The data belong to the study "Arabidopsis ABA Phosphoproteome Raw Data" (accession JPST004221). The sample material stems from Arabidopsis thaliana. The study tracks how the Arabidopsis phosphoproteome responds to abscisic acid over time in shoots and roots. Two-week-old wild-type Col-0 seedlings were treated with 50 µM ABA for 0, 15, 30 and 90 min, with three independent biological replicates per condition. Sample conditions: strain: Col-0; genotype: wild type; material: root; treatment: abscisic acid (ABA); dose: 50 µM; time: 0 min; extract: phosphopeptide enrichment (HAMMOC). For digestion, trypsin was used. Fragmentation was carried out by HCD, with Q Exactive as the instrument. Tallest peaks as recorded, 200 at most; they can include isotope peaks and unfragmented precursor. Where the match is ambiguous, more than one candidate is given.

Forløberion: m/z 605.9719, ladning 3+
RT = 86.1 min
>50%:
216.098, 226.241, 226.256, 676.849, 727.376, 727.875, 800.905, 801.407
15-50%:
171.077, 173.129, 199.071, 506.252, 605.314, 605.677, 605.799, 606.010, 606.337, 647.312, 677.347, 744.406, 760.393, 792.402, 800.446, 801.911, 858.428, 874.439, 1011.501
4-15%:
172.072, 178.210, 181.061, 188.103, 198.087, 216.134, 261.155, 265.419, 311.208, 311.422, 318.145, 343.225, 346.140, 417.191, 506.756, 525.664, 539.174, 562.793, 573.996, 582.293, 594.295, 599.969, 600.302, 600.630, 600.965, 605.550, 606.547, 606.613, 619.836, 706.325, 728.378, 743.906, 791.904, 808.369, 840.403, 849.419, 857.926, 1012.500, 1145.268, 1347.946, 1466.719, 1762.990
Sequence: TNFTDLIHNIGNNTNK
Est. probability: 0.99
Modifications: none; Theoretical neutral mass: 1814.8911 Da; Error: +1.5 ppm; Intensity explained: 55%; Backbone bonds with an ion: 10 of 15; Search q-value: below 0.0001; Precursor neutral mass: 1814.894 Da; Order not shown by the fragments: D5-L6, G11-T14, N15-K16
Peak identities: 172.072 = int GN, 188.103 = a2, 198.087 = b2-18, 199.071 = b2-17, 216.098 = b2, 261.155 = y2, 346.140 = b3-17, 506.252 = y9(2+), 506.756 = y9(2+) isotope, 562.793 = y10(2+), 599.969 = parent-18(3+), 600.302 = parent-17(3+), 647.312 = y6, 676.849 = y12(2+), 677.347 = y12(2+) isotope, 727.376 = y13(2+), 727.875 = y13(2+) isotope, 728.378 = y13(2+) 2nd isotope, 760.393 = y7, 791.904 = y14-18(2+), 792.402 = y14-17(2+), 800.905 = y14(2+), 801.407 = y14(2+) isotope, 801.911 = y14(2+) 2nd isotope, 849.419 = y15-17(2+), 857.926 = y15(2+), 858.428 = y15(2+) isotope, 874.439 = y8, 1011.501 = y9, 1012.500 = y9 isotope